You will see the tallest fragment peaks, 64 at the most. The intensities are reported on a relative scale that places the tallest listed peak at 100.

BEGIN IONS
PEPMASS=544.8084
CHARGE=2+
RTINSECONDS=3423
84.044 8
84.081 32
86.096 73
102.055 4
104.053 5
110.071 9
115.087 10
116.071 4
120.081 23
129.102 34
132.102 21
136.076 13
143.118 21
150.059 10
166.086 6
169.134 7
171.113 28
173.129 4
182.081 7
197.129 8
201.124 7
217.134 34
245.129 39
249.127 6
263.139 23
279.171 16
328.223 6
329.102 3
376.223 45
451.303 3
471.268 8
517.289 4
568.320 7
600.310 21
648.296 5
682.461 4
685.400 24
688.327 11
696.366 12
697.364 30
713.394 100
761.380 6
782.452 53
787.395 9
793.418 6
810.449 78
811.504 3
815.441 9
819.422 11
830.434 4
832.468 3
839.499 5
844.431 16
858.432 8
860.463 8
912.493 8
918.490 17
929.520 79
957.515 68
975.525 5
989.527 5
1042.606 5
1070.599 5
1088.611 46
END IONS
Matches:
- KARDELPFL (0.99)
PTMs: none
Molecular formula: C50H81N13O14
Precursor mass error: -0.3 ppm
Matched intensity: 60%
Cleavages seen: 5 of 8
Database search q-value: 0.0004
Source protein: Probable helicase senataxin (SETX, Q7Z333)
Location: 49-57
Precursor neutral mass: 1087.602 Da
Marked peaks: 713.394 is b6, 929.520 is a8, 810.449 is b7, 86.096 is immonium L/I, 957.515 is b8, 782.452 is a7, 1088.611 is precursor, 376.223 is y3, 84.081 is immonium K-NH3, 685.400 is a6, 120.081 is immonium F, 132.102 is y1, 600.310 is b5, 279.171 is y2, 696.366 is b6-NH3, 471.268 is b4, 84.044 is immonium E-H2O, 793.418 is b7-NH3, 102.055 is immonium E

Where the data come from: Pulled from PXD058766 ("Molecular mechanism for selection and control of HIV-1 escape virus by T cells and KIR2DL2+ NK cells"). Species in the dataset: Homo sapiens and Human immunodeficiency virus 1. Conditions of this sample: strain: CD4.221-C*12:02; material: B lymphoblastoid cells; treatment: HIV-1 NL4-3 PolV472A infection; genotype: virus Pol V472A mutant; time: 3 days post infection; extract: HLA class I peptides (W6/32 immunoprecipitation); fraction: even fraction pool. The experiment did not involve protease digestion of the sample. MS/MS acquired on Q Exactive HF.